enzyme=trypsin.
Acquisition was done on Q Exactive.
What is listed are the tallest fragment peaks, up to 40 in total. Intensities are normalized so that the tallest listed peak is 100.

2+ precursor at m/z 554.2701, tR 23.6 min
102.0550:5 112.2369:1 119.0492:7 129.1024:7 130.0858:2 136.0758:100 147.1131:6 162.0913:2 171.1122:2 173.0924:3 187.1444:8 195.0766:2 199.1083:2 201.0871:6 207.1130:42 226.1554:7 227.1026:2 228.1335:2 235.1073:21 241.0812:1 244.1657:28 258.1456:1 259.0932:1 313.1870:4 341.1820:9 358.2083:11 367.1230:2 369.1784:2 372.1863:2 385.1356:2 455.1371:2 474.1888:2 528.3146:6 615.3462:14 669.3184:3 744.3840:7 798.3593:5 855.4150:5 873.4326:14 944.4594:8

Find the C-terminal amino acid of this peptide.
Lysine (K).

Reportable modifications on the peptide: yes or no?
No.

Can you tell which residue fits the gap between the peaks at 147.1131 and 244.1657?
The step is 97.0526; proline (P) has residue mass 97.0528 and matches it.

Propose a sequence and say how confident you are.
YAEESGLNPK
Reliability: confident

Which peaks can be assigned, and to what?
102.0550,immonium E
129.1024,y1-H2O
130.0858,y1-NH3
136.0758,immonium Y
147.1131,y1
171.1122,GL internal
173.0924,AE-CO internal
201.0871,AE internal
207.1130,a2
226.1554,y2-H2O
228.1335,LN internal
235.1073,b2
241.0812,EE-H2O internal
244.1657,y2
258.1456,SGL internal
259.0932,EE internal
341.1820,y3-NH3
358.2083,y3
372.1863,SGLN internal
528.3146,y5
615.3462,y6
744.3840,y7
855.4150,y8-H2O
873.4326,y8

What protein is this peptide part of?
3-hydroxyacid dehydrogenase (TPE_2051, S5ZW25, Treponema pedis), residues 195 to 204.

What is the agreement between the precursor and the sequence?
Compared with the calculated m/z (554.2695), the error amounts to +1.1 ppm.

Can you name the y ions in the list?
y1, y2, y3, y5, y6, y7 and y8.